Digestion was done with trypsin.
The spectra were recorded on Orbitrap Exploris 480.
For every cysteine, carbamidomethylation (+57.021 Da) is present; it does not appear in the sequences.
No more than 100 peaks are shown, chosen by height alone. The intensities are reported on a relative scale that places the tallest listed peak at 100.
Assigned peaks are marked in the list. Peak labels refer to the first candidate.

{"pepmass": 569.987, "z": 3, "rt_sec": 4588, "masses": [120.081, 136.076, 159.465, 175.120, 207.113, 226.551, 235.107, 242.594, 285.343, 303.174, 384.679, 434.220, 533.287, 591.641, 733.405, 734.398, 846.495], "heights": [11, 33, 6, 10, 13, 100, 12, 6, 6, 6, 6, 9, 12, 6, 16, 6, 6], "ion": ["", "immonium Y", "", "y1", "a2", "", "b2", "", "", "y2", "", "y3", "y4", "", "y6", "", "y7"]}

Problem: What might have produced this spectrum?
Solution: YALTGKEVLSIVMQR
Match probability: 99%

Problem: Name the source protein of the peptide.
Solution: 40S ribosomal protein S4 (DAEQUDRAFT_751742, A0A165NTI6, Daedalea quercina), residues 85 to 99 (shared; other genes: 1).

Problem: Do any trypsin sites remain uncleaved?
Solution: After K6; 1 in total.

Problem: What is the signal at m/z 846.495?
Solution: That's y7 at m/z 846.495, in other words the last 7 residues (LSIVMQR), charge 1+.